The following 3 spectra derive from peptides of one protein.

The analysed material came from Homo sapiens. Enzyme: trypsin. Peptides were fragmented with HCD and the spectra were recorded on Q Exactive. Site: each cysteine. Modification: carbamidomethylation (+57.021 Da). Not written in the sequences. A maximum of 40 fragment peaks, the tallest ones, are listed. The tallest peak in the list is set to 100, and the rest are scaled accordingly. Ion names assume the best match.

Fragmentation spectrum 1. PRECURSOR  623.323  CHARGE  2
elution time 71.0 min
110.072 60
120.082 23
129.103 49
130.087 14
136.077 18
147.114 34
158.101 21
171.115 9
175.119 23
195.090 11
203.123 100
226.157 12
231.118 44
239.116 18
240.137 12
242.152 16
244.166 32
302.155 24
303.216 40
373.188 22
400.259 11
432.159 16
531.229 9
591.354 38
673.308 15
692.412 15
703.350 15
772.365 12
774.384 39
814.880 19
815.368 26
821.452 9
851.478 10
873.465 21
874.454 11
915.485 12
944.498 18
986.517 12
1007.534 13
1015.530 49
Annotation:
- y1, 147.114
- y2, 244.166
- y6, 703.350
- y7, 774.384
- y8, 873.465
- y9, 944.498
- y10, 1015.530
- b2, 231.118
- b3, 302.155
- b4, 373.188
- y1-H2O, 129.103
- y1-NH3, 130.087
- y2-H2O, 226.157
- a2, 203.123
- VA internal, 171.115
- VAA internal, 242.152
- ACAQ[+0.9840] internal, 432.159
Peptide matches:
* MVAAVACAQ[+0.9840]VPK 95%

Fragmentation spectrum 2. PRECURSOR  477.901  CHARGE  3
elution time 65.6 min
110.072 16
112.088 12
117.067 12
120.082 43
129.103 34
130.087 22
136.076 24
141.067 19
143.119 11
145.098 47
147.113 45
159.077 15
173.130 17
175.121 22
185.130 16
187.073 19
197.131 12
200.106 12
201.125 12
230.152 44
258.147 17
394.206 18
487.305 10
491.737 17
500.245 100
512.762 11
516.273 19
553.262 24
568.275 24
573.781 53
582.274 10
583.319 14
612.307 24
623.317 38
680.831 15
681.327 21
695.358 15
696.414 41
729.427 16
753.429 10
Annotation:
- y1, 175.121
- y4, 516.273
- y6 2+, 394.206
- y8 2+, 500.245
- y9 2+, 573.781
- y10 2+, 623.317
- y11 2+, 680.831
- b2, 187.073
- y8-NH3 2+, 491.737
- a2, 159.077
- a3, 258.147
- imm. H, 110.072
- imm. R-NH3, 112.088
- imm. F, 120.082
- y11 2+ isotope, 681.327
Peptide matches:
* ADVFPDRDHFGR 99%

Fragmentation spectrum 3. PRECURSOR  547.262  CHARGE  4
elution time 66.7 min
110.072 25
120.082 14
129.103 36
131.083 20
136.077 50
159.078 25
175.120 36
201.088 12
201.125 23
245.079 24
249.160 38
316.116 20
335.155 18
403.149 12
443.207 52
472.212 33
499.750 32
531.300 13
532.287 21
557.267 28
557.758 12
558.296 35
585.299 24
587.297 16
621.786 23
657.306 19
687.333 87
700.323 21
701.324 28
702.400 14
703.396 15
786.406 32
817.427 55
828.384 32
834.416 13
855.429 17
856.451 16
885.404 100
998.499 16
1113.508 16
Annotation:
- y1, 175.120
- y2, 335.155
- y3, 472.212
- y4, 585.299
- y5, 700.323
- y7, 828.384
- y8, 885.404
- y8 2+, 443.207
- y9, 998.499
- y9 2+, 499.750
- y10, 1113.508
- y10 2+, 557.267
- y11 2+, 621.786
- y12 2+, 657.306
- b6, 558.296
- b7, 687.333
- b8, 786.406
- b9-H2O, 855.429
- TG-CO internal, 131.083
- TG internal, 159.078
- AE internal, 201.088
- ED internal, 245.079
- GEE internal, 316.116
- SAED internal, 403.149
- imm. H, 110.072
Peptide matches:
* KAATGEEVSAEDLGGADLHCR 99%

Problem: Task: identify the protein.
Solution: Methylcrotonoyl-CoA carboxylase beta chain, mitochondrial (MCCC2, Q9HCC0).

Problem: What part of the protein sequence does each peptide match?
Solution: ADVFPDRDHFGR (182-193), KAATGEEVSAEDLGGADLHCR (248-268), MVAAVACAQVPK (425-436).

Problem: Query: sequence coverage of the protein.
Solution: 45 of 563 residues (8%).